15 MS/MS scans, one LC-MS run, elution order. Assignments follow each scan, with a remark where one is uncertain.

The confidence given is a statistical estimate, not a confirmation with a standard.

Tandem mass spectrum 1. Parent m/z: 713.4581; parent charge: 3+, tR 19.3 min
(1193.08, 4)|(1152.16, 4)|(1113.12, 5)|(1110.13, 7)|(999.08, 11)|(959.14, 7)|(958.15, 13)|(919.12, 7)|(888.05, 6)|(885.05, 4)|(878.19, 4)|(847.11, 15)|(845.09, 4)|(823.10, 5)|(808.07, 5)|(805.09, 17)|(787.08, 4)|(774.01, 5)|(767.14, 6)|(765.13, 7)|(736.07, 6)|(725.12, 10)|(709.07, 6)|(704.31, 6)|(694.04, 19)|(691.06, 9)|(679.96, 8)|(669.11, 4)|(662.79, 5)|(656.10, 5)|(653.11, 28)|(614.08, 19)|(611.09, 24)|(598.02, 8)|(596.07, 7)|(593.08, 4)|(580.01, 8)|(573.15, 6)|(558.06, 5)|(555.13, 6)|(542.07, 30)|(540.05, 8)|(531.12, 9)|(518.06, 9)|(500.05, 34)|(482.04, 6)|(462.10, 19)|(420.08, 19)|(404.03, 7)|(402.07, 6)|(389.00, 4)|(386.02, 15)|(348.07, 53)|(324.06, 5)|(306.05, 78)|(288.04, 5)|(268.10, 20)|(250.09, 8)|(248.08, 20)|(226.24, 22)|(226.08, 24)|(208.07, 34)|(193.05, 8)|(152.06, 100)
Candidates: unidentified

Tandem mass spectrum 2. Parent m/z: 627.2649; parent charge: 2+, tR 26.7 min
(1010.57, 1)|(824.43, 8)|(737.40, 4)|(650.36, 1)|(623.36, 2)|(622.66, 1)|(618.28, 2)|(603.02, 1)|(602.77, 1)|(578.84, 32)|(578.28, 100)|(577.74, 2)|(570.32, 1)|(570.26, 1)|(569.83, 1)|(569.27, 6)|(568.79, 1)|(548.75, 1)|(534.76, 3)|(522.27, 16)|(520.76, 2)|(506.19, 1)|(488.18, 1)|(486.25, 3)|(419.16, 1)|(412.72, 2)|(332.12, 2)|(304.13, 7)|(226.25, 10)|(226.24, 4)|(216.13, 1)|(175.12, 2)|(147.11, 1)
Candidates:
* DS[+79.9663]FSSKPYSR [almost certain]
Peaks accounted for:
(1010.57, 1) (?)|(824.43, 8) (y7)|(737.40, 4) (y6)|(650.36, 1) (y5)|(623.36, 2) (?)|(622.66, 1) (?)|(618.28, 2) (?)|(603.02, 1) (?)|(602.77, 1) (?)|(578.84, 32) (?)|(578.28, 100) (precursor-H3PO4++)|(577.74, 2) (?)|(570.32, 1) (?)|(570.26, 1) (?)|(569.83, 1) (?)|(569.27, 6) (?)|(568.79, 1) (?)|(548.75, 1) (?)|(534.76, 3) (?)|(522.27, 16) (y4)|(520.76, 2) (y9-H3PO4++)|(506.19, 1) (b5-H3PO4)|(488.18, 1) (b8-NH3++)|(486.25, 3) (y8++)|(419.16, 1) (b4-H3PO4)|(412.72, 2) (y7++)|(332.12, 2) (b3-H3PO4)|(304.13, 7) (?)|(226.25, 10) (?)|(226.24, 4) (?)|(216.13, 1) (internal-SK)|(175.12, 2) (y1)|(147.11, 1) (?)

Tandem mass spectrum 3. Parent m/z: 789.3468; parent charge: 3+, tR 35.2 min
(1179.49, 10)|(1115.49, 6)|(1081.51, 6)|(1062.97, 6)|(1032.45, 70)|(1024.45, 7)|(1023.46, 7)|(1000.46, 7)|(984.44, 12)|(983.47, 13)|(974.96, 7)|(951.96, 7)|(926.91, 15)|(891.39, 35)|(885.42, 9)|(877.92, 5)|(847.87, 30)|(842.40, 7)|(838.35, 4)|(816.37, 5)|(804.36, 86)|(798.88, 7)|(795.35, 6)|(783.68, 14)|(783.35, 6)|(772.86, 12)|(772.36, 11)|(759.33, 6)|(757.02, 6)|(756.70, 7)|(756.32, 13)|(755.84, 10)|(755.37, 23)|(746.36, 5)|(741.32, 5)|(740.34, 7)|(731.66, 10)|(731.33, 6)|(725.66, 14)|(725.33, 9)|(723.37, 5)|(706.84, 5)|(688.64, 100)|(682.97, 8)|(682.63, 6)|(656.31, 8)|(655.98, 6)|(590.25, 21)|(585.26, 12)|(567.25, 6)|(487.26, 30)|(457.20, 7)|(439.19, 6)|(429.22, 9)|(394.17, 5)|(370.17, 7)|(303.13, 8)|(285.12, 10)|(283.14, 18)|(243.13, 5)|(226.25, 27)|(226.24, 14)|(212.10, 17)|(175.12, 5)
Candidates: no confident match

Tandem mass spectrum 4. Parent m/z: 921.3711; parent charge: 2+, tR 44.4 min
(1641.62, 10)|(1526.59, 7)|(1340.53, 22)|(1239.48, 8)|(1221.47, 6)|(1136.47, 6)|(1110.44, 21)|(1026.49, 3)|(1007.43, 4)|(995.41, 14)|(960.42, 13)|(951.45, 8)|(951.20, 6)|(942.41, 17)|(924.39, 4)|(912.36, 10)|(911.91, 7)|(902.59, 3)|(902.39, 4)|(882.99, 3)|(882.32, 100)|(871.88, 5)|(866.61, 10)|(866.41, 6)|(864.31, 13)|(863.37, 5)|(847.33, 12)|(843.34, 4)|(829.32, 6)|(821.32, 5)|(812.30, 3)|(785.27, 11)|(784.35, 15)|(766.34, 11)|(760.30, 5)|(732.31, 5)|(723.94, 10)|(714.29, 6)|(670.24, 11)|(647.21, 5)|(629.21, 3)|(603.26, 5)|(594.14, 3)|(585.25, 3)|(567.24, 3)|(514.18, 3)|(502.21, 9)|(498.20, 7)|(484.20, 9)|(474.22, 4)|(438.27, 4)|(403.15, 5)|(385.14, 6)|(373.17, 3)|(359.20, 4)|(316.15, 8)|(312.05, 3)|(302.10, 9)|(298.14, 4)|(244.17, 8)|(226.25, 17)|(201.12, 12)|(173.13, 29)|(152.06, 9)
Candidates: no peptide assigned

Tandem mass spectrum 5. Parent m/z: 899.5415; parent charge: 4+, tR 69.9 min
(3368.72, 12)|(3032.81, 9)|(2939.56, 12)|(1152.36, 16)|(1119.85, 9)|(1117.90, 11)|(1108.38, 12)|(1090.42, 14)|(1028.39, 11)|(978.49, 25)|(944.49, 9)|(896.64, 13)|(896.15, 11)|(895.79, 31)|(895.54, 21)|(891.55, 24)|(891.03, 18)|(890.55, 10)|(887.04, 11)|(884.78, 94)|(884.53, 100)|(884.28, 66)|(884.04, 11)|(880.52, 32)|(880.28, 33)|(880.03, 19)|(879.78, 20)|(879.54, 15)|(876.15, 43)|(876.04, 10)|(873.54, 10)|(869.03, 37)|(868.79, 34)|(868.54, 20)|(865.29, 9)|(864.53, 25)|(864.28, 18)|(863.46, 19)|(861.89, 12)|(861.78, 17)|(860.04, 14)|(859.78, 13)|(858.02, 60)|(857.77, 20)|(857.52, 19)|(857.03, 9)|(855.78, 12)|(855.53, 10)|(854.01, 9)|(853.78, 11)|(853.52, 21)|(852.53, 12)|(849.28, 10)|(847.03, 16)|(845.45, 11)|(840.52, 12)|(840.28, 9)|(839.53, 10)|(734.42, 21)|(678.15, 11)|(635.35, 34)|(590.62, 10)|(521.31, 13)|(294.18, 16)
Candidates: unidentified

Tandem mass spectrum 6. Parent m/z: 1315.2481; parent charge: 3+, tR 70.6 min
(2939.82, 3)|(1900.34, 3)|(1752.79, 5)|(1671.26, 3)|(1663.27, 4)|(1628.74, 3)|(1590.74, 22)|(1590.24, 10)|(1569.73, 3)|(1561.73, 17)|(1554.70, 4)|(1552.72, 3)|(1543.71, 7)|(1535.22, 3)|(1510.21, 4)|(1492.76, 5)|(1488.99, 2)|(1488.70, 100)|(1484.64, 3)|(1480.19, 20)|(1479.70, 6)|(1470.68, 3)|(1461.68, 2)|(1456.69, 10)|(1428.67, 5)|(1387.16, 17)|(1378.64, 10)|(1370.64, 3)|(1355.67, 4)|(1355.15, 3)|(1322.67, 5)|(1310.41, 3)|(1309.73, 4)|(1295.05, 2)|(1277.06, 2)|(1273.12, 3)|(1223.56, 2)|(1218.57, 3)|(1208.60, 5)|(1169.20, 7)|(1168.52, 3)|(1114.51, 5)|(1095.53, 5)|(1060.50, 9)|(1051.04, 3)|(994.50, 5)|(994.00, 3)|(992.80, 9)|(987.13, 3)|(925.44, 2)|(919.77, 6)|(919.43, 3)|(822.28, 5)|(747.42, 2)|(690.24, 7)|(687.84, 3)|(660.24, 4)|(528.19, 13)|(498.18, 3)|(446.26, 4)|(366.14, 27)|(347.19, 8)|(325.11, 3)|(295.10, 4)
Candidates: unknown

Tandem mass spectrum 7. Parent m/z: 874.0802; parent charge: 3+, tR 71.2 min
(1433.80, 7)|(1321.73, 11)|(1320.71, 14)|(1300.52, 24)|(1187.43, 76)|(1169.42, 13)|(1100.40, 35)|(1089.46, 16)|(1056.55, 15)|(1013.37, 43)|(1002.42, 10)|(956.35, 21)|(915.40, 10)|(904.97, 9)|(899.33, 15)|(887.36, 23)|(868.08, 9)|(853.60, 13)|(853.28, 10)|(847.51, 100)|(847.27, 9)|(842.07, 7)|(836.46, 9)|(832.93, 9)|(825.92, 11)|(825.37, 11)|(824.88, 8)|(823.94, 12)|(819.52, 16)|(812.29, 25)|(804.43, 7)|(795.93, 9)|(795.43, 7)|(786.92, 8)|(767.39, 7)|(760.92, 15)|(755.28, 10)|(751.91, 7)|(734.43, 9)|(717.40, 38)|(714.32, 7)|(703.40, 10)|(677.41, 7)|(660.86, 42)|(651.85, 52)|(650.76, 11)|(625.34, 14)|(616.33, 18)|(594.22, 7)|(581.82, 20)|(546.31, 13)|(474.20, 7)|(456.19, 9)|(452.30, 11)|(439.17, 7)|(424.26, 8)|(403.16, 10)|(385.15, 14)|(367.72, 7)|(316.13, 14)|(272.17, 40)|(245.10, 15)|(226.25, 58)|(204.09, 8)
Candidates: not identified

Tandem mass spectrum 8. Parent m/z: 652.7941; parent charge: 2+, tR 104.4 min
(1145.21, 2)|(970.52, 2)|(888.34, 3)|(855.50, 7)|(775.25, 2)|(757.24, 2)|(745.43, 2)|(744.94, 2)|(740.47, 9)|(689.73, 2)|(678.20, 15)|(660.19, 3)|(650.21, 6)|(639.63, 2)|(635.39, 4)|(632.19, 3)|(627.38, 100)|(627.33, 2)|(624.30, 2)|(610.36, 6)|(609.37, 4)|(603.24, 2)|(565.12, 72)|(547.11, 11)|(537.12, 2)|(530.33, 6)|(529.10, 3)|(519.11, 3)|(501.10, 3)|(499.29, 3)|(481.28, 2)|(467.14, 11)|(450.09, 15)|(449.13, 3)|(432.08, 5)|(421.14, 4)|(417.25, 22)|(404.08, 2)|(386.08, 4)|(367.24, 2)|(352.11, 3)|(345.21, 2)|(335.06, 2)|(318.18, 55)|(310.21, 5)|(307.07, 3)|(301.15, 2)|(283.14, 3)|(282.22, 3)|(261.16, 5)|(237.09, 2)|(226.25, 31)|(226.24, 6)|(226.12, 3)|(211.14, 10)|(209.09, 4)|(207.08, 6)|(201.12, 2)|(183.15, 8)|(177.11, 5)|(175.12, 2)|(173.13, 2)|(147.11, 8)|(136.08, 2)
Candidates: unknown

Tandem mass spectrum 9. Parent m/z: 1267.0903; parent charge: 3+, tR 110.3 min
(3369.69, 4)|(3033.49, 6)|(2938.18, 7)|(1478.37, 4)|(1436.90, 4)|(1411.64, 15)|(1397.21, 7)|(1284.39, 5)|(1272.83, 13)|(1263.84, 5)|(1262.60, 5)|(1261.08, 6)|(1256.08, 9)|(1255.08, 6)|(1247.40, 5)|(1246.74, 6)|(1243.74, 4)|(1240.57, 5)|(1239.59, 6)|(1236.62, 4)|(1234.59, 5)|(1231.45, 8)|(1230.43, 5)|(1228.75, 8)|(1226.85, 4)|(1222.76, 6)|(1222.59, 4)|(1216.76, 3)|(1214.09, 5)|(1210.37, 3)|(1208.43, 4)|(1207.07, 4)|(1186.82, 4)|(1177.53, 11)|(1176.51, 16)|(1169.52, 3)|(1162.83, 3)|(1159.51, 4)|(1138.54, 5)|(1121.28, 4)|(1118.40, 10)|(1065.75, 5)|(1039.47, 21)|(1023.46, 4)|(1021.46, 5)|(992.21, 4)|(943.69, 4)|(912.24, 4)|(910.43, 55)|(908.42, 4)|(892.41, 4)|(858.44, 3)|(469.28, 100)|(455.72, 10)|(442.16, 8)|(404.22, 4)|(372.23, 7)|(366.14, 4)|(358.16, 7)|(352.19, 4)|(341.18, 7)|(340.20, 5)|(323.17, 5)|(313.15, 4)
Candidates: unknown

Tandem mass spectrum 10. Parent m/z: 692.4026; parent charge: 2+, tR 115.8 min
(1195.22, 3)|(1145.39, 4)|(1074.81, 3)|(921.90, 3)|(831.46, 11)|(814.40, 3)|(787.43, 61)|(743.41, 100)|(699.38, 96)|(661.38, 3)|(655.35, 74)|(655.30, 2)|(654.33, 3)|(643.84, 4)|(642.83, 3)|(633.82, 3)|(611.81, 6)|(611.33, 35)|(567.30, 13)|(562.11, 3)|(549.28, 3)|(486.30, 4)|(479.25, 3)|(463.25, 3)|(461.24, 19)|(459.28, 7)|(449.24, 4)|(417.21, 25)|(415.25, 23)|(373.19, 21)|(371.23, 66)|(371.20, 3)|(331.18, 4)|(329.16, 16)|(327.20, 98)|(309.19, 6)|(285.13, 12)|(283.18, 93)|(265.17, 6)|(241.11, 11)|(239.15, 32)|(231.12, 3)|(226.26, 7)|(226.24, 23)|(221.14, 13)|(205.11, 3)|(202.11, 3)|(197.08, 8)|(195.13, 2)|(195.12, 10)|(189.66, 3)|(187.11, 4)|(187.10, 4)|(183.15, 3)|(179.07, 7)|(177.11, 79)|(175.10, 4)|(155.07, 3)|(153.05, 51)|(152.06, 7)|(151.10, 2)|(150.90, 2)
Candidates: unidentified

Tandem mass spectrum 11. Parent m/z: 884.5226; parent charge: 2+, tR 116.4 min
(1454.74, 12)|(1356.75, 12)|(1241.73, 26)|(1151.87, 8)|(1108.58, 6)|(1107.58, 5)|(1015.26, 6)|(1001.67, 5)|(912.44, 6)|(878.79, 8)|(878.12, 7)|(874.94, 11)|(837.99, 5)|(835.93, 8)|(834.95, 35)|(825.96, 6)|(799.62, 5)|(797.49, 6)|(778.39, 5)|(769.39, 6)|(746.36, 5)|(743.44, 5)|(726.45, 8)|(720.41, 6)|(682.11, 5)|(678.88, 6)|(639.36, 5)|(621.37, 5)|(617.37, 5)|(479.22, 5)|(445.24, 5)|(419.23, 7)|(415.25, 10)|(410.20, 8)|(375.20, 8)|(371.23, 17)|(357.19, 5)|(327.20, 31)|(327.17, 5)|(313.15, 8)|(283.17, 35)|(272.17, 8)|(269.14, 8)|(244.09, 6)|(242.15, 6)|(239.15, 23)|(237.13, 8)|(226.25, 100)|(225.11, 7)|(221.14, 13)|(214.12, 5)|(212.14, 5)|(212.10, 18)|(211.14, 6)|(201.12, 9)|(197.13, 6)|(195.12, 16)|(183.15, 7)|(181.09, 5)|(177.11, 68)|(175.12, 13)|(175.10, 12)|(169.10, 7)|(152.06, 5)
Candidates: no reliable match

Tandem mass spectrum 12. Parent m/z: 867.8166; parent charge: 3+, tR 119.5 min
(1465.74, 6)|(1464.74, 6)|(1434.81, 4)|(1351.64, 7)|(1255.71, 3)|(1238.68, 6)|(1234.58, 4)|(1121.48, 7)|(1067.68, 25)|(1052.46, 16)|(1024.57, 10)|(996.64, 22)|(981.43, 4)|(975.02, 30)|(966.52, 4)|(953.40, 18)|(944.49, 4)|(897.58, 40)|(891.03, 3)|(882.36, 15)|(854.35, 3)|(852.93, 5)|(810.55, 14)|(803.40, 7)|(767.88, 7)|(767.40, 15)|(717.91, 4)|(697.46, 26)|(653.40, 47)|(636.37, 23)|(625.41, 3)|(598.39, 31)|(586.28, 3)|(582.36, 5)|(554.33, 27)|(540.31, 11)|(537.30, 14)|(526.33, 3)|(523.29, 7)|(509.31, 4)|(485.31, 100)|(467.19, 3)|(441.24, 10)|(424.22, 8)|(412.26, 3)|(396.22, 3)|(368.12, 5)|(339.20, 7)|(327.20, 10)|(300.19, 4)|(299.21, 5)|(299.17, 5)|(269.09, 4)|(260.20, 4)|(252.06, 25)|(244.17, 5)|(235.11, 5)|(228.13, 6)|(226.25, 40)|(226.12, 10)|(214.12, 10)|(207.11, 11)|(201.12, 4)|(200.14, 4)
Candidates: unidentified

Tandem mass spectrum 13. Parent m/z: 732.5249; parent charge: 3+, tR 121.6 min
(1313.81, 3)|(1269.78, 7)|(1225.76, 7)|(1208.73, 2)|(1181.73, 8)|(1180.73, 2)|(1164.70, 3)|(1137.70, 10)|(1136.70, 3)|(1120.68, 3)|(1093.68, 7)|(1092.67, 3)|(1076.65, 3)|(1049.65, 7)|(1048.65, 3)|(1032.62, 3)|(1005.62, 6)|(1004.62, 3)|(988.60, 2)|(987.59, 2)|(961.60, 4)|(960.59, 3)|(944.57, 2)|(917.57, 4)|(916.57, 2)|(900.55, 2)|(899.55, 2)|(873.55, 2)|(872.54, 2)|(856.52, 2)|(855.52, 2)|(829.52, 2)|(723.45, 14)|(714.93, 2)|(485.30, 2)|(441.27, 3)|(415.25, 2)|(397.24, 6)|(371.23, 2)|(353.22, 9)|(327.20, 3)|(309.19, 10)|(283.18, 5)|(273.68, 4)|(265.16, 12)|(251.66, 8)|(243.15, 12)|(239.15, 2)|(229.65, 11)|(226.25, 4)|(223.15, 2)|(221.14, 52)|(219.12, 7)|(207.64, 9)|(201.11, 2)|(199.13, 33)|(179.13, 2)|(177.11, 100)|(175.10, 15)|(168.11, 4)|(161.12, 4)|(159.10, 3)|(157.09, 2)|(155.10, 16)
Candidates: none found

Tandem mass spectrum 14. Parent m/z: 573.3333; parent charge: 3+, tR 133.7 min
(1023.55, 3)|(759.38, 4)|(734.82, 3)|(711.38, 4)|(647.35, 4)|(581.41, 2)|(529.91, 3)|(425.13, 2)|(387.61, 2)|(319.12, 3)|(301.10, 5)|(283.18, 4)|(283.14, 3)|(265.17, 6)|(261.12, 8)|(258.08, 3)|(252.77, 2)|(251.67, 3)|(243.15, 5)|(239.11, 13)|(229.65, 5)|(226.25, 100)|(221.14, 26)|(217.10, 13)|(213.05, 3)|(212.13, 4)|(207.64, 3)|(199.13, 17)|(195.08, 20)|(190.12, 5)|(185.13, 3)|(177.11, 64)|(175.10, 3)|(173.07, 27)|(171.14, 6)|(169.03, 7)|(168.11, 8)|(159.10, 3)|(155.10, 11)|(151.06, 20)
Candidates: not identified

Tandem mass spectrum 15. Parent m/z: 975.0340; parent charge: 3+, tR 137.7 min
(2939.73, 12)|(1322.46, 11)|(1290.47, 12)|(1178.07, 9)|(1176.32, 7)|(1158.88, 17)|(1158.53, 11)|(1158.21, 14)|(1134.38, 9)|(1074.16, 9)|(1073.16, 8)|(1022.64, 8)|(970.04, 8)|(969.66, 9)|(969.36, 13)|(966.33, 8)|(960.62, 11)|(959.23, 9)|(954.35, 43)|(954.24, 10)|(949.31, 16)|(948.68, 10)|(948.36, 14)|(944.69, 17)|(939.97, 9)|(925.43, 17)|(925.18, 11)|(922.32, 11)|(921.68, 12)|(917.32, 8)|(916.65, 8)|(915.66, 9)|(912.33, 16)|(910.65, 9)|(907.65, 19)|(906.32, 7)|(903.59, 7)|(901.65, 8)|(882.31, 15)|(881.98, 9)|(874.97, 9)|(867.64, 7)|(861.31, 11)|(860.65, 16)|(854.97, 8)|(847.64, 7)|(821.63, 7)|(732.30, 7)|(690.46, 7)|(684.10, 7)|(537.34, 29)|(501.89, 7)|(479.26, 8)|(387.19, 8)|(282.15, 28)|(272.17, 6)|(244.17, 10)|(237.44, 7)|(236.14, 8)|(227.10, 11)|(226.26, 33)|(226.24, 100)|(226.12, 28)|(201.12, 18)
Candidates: unassigned

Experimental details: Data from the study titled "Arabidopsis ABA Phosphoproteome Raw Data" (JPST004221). Derived from Arabidopsis thaliana. Experimental condition: strain: Col-0; genotype: wild type; material: shoot; treatment: abscisic acid (ABA); dose: 50 µM; time: 90 min; extract: phosphopeptide enrichment (HAMMOC). Digestion: trypsin. Run on Q Exactive, fragmented with HCD.